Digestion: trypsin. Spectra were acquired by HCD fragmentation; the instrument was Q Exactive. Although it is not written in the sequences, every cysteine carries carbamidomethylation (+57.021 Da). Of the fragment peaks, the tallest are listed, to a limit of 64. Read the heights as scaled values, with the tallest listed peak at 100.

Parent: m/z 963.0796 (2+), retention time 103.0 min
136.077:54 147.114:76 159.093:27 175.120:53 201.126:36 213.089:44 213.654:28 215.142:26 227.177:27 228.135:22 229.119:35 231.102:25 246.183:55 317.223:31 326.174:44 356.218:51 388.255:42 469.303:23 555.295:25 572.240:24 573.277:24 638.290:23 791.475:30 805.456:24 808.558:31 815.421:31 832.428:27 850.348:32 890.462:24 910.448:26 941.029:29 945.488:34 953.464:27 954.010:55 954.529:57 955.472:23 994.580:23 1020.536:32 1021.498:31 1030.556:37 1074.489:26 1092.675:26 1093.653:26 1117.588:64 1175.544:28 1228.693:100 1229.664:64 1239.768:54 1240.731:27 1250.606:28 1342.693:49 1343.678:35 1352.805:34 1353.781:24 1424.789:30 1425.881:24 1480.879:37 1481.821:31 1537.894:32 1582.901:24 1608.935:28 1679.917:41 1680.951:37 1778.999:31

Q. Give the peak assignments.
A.
mz,ion
147.114,y1 +K
246.183,y2 +V
317.223,y3 +A
388.255,y4 +A
1092.675,y10
1239.768,y11 +F
1480.879,y14 +GAL
791.475,y15(2+) +T
231.102,b2 +ET
573.277,b6
1117.588,b10
1424.789,b13 +PPL
1537.894,b14 +I
1608.935,b15 +A
1679.917,b16 +A
1778.999,b17 +V
213.089,b2-H2O
326.174,b3-H2O
815.421,b8-H2O

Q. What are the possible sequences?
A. ETLTGALFQRPPLIAAVK (confidence 99%)

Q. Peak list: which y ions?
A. y1, y2, y3, y4, y10, y11, y14 and y15.

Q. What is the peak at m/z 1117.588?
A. m/z 1117.588 is labelled b10, which refers to the first 10 residues (ETLTGALFQR), charge 1+.

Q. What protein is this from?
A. H/ACA ribonucleoprotein complex subunit DKC1 (DKC1, O60832), residues 174 to 191.